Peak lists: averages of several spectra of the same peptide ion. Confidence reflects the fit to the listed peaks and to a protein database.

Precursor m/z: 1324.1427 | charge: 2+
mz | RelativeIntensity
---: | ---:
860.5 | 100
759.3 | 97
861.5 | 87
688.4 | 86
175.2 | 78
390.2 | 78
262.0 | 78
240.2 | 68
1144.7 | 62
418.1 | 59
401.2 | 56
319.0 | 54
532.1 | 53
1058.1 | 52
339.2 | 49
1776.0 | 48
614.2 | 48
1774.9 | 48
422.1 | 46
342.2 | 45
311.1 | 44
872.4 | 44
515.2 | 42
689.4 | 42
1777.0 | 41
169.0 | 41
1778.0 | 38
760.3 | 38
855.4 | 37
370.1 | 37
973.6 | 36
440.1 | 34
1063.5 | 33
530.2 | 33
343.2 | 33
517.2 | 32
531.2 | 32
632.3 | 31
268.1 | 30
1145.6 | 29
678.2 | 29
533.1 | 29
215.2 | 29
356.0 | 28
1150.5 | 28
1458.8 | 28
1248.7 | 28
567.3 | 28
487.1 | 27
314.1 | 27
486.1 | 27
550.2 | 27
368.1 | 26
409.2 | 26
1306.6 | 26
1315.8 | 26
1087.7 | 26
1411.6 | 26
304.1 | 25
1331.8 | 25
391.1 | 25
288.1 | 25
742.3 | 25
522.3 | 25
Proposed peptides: {"NM[Oxidation]GVN[Deamidated]VQIGGSDQWGNITAGTELIR": 0.95}
PTMs: oxidation on M2 and deamidation on N5; Calculated monoisotopic mass: 2646.2708 Da; Bonds covered: 17 of 24
Fragment ions:
ion	m/z
y(1)	175.2
y(2)	288.1
y(3)	401.2
y(4)	530.2
y(6)	688.4
y(7)	759.3
y(8)	860.5
y(9)	973.6
y(10)	1087.7
y(11)	1144.7
y(13)	1458.8
y(17)	1774.9
y(20)^2	1058.1
b(2)	262.0
b(3)	319.0
b(4)	418.1
b(6)	632.3
b(5)-H2O	515.2
b(6)-H2O	614.2
b(8)-H2O	855.4
a(4)	390.2
b(7)-H2O or y(7)-NH3	742.3
y(6) isotope	689.4
y(11) isotope	1145.6
y(17) isotope	1776.0

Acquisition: Organism of origin: Zea mays. Fragment ions were generated by HCD. The fragment scans are low resolution (about ±0.5 m/z).